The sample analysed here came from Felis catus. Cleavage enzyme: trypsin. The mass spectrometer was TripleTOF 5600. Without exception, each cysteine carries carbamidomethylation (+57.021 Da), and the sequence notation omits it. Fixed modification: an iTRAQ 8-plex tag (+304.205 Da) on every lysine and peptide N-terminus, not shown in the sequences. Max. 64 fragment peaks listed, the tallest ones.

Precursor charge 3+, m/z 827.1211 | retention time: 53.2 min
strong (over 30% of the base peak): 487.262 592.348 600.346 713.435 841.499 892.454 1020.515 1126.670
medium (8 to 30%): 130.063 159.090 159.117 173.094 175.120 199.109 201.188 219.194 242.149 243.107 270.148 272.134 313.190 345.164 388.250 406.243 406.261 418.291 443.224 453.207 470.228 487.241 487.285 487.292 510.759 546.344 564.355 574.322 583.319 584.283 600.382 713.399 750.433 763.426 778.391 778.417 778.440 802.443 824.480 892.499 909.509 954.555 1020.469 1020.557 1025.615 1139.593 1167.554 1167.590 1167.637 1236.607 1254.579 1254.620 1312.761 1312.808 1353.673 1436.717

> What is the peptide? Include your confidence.
TWWNQFSVTALQLLPTNR - near certain, 99%

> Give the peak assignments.
* 175.12 = y1+
* 487.26 = y4+
* 600.35 = y5+
* 713.44 = y6+
* 841.50 = y7+
* 954.56 = y8+
* 1025.62 = y9+
* 1126.67 = y10+
* 1312.76 = y12+
* 406.26 = b1+
* 592.35 = b2+
* 778.42 = b3+
* 892.45 = b4+
* 1020.52 = b5+
* 1167.59 = b6+
* 1254.62 = b7+
* 1353.67 = b8+
* 272.13 = y2-NH3+
* 470.23 = y4-NH3+
* 583.32 = y5-NH3+
* 574.32 = b2-H2O+
* 1236.61 = b7-H2O+
* 1436.72 = b9-H2O+
* 564.36 = a2+
* 750.43 = a3+
* 1139.59 = a6+
* 199.11 = int(PT)
* 242.15 = int(LQ)
* 243.11 = int(NQ)
* 159.09 = imm W